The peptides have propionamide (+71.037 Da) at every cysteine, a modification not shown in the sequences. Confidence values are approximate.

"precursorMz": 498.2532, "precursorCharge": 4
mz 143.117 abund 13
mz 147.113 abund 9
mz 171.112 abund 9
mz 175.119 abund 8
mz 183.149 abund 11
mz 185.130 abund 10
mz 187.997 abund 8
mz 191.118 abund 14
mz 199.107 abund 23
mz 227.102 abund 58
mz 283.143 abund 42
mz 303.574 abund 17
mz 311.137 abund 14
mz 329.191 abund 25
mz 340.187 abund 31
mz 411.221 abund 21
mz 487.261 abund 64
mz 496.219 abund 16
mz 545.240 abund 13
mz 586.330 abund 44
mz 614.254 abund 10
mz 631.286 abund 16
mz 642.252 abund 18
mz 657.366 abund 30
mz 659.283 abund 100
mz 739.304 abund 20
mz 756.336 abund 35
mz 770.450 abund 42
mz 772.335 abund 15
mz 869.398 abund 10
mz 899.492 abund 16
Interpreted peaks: 175.119 = y1, 191.118 = a2, 329.191 = y3, 340.187 = int. PEL, 411.221 = int. PELA, 487.261 = y5, 586.330 = y6, 657.366 = y7, 770.450 = y8, 899.492 = y9
Peptide call: AFLEEFGAEPELAVSAPGR, good
Modified residues: none; Elemental formula: C90H136N22O29; Calculated mass: 1988.9844 Da; Intensity explained: 39%; Bonds covered: 7 of 18; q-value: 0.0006; From protein: Galactokinase (GALK1, A6H768); Precursor neutral mass: 1988.984 Da; Order not shown by the fragments: A1-P10, S15-A16, P17-G18

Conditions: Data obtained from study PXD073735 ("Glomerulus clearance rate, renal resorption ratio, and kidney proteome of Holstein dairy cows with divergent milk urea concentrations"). Material from Bos taurus was analysed. The sample: strain: German Holstein; material: kidney cortex and medulla; medium: total mixed ration, 15% crude protein. The protease here was trypsin. MS/MS acquired on Q Exactive HF.